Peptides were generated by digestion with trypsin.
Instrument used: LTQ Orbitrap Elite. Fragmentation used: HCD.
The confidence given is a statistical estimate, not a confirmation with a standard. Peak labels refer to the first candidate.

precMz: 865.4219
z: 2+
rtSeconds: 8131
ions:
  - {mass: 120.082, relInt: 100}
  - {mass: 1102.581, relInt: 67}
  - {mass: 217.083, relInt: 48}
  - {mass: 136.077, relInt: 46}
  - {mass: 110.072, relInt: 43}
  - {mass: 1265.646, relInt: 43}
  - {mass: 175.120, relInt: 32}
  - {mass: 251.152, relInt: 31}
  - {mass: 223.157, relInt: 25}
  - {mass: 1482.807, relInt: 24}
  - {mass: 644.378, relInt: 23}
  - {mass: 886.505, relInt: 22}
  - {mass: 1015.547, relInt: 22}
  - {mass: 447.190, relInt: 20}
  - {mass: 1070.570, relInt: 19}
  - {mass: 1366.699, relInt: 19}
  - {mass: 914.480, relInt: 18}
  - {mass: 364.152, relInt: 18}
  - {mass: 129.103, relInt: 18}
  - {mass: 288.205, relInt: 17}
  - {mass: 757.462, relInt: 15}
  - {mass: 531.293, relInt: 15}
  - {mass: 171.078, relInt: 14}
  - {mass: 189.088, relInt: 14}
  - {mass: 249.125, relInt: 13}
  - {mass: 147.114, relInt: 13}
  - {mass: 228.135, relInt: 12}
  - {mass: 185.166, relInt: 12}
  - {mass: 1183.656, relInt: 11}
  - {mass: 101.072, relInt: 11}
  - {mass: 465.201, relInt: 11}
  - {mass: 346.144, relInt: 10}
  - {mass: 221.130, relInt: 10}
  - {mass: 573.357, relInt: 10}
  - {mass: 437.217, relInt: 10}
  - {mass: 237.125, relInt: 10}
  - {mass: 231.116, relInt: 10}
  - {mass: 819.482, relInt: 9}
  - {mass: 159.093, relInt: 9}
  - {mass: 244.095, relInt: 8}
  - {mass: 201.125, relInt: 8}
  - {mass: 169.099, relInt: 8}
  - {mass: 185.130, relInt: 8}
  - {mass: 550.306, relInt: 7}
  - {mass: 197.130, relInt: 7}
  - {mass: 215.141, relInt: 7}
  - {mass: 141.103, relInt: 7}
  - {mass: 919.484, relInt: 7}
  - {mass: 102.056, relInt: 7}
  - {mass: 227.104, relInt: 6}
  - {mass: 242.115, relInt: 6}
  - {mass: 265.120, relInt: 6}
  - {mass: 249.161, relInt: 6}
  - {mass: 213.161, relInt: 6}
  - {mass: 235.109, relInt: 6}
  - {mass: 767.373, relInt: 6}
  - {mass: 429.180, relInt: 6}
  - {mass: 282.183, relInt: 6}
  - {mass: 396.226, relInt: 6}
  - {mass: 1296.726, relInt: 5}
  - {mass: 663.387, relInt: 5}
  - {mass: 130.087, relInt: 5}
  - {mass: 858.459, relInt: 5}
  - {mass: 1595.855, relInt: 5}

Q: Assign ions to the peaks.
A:
| m/z | ion |
|---|---|
| 175.120 | y1 +R |
| 288.205 | y2 +L |
| 531.293 | y4 +NE |
| 644.378 | y5 +L |
| 757.462 | y6 +I |
| 886.505 | y7 +E |
| 1015.547 | y8 +E |
| 1102.581 | y9 +S |
| 1265.646 | y10 +Y |
| 1366.699 | y11 +T |
| 217.083 | b2 +TD |
| 364.152 | b3 +F |
| 465.201 | b4 +T |
| 346.144 | b3-H2O |
| 447.190 | b4-H2O |
| 189.088 | a2 |
| 221.130 | internal FT-CO |
| 228.135 | internal LN |
| 231.116 | internal FT-H2O |
| 237.125 | internal TY-CO |
| 244.095 | internal NE |
| 249.125 | internal FT |
| 265.120 | internal TY |
| 102.056 | immonium E |
| 120.082 | immonium F |
| 136.077 | immonium Y |

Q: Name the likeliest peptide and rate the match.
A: TDFTYSEEILNELR
How sure: near certain, 99%
Other contenders: n/a

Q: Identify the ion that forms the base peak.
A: The peak at m/z 120.082 belongs to immonium F, i.e. the immonium ion of phenylalanine.